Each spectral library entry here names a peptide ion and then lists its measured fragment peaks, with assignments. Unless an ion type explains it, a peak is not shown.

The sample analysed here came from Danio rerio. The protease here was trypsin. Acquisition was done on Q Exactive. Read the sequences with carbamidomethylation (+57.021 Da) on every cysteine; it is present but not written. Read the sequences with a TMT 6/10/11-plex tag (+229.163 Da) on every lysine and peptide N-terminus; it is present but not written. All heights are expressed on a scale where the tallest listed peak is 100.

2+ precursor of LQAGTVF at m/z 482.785
120.081=81 Imm-F,
230.171=73 whole tag,
343.255=46 b1,
471.314=100 b2,
542.351=22 b3,
599.373=53 b4,
672.426=21 a5,
682.408=21 b5-H2O,
700.420=20 b5
How sure: 0.99

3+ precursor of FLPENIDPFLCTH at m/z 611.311
120.081=15 Imm-F,
156.077=42 y1,
217.134=17 internal-PF-CO,
230.171=18 whole tag,
245.128=16 internal-PF,
257.125=14 y2,
349.243=11 a1,
377.238=71 b1,
417.155=15 y3,
490.323=100 b2,
716.421=18 b4,
830.465=17 b5
How sure: 0.99

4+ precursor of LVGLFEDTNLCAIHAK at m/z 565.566
102.056=5 Imm-E,
110.072=18 Imm-H,
120.081=100 Imm-F,
230.170=37 whole tag,
232.076=4 internal-CA,
277.119=4 internal-FE,
292.690=14 y3 2+,
315.260=13 a1,
343.255=32 b1,
376.276=30 y1,
442.324=18 b2,
447.313=33 y2,
499.345=67 b3,
584.373=33 y3,
584.434=22 a4,
612.428=33 b4,
697.456=6 y4,
759.495=6 b5
How sure: 0.99